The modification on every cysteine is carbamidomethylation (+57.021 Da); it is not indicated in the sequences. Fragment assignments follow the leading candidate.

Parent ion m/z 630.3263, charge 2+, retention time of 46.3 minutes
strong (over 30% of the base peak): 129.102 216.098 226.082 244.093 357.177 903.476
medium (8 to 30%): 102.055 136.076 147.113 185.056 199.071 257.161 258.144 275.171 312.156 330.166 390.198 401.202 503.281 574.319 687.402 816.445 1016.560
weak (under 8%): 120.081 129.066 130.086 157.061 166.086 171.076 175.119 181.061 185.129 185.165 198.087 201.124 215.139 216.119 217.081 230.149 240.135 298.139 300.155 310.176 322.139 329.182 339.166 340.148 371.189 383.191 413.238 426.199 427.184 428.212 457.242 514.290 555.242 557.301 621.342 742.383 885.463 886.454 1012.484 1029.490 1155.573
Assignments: 102.055: Imm-E, 129.102: y(1)-H2O, 130.086: y(1)-NH3, 147.113: y(1), 185.129: IA internal, 199.071: SE-H2O internal, 201.124: IS internal, 216.098: a(2), 217.081: SE internal, 226.082: b(2)-H2O, 244.093: b(2), 257.161: y(2)-H2O, 258.144: y(2)-NH3, 275.171: y(2), 300.155: ALD internal, 312.156: EIS-H2O internal, 329.182: a(3), 330.166: EIS internal, 339.166: b(3)-H2O, 340.148: b(3)-NH3, 357.177: b(3), 390.198: y(3), 401.202: SEIA internal, 413.238: IALD internal, 426.199: b(4)-H2O, 427.184: b(4)-NH3, 428.212: ALDQ internal, 503.281: y(4), 555.242: b(5)-H2O, 574.319: y(5), 687.402: y(6), 816.445: y(7), 885.463: y(8)-H2O, 886.454: y(8)-NH3, 903.476: y(8), 1016.560: y(9)
Assignment: NEISEIALDQK (very high)
Chemical formula: C53H90N14O21; Mass error: -1.9 ppm; Explained intensity: 83%; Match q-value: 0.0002; Protein: Intraflagellar transport protein 80 homolog (Ift80, Q8K057); Residues: 461-471; Organism: Mus musculus

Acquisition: The biological source of the sample is Mus musculus. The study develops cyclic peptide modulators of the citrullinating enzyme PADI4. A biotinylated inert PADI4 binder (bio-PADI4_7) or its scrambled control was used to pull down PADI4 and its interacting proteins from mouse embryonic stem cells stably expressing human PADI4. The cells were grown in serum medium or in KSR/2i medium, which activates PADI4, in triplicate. The sample: strain: E14 mouse embryonic stem cells; material: cell lysate; genotype: stable expression of human PADI4; extract: cyclic peptide pull-down. Proteolysis: trypsin. Instrument: Q Exactive, HCD.